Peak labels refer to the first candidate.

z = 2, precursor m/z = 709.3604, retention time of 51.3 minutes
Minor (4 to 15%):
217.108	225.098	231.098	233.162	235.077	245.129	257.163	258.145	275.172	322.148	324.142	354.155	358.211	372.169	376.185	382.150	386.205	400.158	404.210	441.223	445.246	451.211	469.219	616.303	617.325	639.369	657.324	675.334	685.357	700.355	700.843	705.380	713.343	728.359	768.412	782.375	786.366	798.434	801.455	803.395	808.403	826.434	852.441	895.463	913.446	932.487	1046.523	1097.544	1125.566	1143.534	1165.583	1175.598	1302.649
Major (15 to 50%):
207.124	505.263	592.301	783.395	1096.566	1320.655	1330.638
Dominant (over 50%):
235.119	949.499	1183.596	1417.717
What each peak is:
ion	m/z
y2	275.172
y3	404.210
y4	505.263
y5	592.301
y6	705.380
y7	852.441
y8	949.499
y9	1096.566
y10	1183.596
y11	1320.655
b2	235.119
b3	322.148
b4	469.219
b6	713.343
b7	826.434
b8	913.446
b10	1143.534
y2-H2O	257.163
y2-NH3	258.145
y3-H2O	386.205
y8-NH3	932.487
y10-H2O	1165.583
y11-H2O	1302.649
b2-H2O	217.108
b4-H2O	451.211
b7-H2O	808.403
b8-H2O	895.463
a2	207.124
a4	441.223
a7	798.434
precursor-H2O^2+	700.355
precursor-NH3^2+	700.843
precursor	1417.717
int HS	225.098
int TE	231.098
int FP	245.129
int PFL	358.211
int PFLS	445.246
int PFLSTE	675.334
Best hit: PHSFPFLSTEQK
Reliability: high, 99%
Monoisotopic mass: 1416.7038 Da
Mass error: +1.7 ppm
Intensity explained: 78%
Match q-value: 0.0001
Precursor neutral mass: 1416.706 Da
Residues whose order the peaks leave open: Q11-K12

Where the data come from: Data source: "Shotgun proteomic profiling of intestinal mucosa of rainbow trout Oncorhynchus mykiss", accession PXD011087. The specimen is from Oncorhynchus mykiss. Sample conditions: material: posterior intestinal mucosa; treatment: mock exposure (sterile tryptic soya broth); time: 3 days post exposure; extract: FASP tryptic digest. The protease used was trypsin. MS/MS acquired on TripleTOF 5600.